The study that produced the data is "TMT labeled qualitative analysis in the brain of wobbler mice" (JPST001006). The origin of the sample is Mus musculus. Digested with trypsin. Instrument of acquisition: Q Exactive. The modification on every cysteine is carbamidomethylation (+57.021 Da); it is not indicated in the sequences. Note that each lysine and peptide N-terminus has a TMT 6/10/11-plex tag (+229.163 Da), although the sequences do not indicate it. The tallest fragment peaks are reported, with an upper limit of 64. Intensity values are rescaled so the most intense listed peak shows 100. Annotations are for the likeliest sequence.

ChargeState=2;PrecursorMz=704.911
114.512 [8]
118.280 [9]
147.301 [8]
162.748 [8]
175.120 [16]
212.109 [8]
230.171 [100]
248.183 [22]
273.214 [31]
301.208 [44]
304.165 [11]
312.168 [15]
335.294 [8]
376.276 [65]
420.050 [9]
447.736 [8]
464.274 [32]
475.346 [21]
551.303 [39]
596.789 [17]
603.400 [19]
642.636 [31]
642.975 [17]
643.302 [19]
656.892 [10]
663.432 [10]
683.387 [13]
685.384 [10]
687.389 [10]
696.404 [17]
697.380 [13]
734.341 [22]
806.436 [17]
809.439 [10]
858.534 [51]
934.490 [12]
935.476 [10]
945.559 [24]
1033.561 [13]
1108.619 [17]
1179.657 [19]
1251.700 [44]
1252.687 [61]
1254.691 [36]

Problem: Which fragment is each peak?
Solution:
whole tag: 230.171
a1: 273.214
b1: 301.208
y1: 376.276
b2: 464.274
y2: 475.346
b3: 551.303
y3: 603.400
parent-NH3++: 696.404
b6: 806.436
y6: 858.534
b7: 934.490
y7: 945.559
b8: 1033.561
y8: 1108.619

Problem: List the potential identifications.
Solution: AYSPSAQVK [0.99]